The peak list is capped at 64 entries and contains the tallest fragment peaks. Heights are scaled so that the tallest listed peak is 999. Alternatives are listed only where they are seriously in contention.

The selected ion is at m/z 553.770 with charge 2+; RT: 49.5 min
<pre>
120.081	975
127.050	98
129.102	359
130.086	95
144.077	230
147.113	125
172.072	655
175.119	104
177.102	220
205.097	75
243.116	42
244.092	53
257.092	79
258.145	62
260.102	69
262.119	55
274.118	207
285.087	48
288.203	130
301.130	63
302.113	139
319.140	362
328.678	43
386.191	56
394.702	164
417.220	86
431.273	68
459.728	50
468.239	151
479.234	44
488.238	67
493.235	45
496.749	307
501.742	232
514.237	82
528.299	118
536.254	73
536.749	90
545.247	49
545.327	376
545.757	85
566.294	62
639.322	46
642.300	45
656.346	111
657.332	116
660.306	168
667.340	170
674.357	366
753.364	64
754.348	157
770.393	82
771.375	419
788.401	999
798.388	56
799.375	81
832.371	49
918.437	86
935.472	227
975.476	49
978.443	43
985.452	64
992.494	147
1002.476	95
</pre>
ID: NGFNENRQK
Estimated confidence: near certain
PTMs: none | Intensity explained: 70% | Order not fixed by the main ion series: E5-N6
Identified fragments: imm F at 120.08; y_1-H2O at 129.10; y_1-NH3 at 130.09; a_2 at 144.08; y_1 at 147.11; b_2 at 172.07; internal GF-CO at 177.10; internal GF at 205.10; internal NE at 244.09; y_2-NH3 at 258.15; internal FN at 262.12; b_3-H2O at 301.13; b_3-NH3 at 302.11; b_3 at 319.14; y_5-H2O++ at 328.68; y_6-NH3++ at 386.19; y_6++ at 394.70; y_3 at 431.27; y_7-NH3++ at 459.73; y_7++ at 468.24; y_8-NH3++ at 488.24; y_8++ at 496.75; internal NENR at 514.24; y_5-H2O at 656.35; y_5-NH3 at 657.33; y_5 at 674.36; y_6-H2O at 770.39; y_6-NH3 at 771.38; y_6 at 788.40; b_7 at 832.37; y_7-NH3 at 918.44; y_7 at 935.47; y_8 at 992.49

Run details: Recorded for this sample: run type: standard. The data were collected using HCD fragmentation. Source: synthetic peptides.